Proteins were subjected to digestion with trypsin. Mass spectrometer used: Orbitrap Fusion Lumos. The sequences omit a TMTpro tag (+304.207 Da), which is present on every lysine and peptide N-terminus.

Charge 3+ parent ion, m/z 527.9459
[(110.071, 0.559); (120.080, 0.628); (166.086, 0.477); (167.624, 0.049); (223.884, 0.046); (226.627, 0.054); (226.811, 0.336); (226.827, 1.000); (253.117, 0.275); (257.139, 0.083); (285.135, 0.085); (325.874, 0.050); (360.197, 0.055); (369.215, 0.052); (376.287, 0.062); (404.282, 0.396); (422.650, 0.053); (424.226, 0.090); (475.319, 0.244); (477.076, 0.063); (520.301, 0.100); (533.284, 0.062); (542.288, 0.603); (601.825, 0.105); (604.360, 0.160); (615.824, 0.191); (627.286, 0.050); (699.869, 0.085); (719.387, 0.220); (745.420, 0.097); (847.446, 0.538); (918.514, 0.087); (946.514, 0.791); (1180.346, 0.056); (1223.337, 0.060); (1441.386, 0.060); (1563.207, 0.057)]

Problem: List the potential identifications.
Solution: VAEDQVHFVSF (very high, 99%)

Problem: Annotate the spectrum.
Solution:
946.51 → b6
120.08 → immonium F
542.29 → b7++
110.07 → immonium H
847.45 → b5
166.09 → y1
404.28 → b1
253.12 → y2
475.32 → b2
719.39 → b4
615.82 → b8++
604.36 → b3
918.51 → a6
699.87 → b10-H2O++
285.14 → HF internal
257.14 → HF-CO internal
533.28 → b7-H2O++
376.29 → a1

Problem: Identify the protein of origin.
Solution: Osmotically inducible protein OsmC (yhfA, Q6MNU5), residues 138 to 148.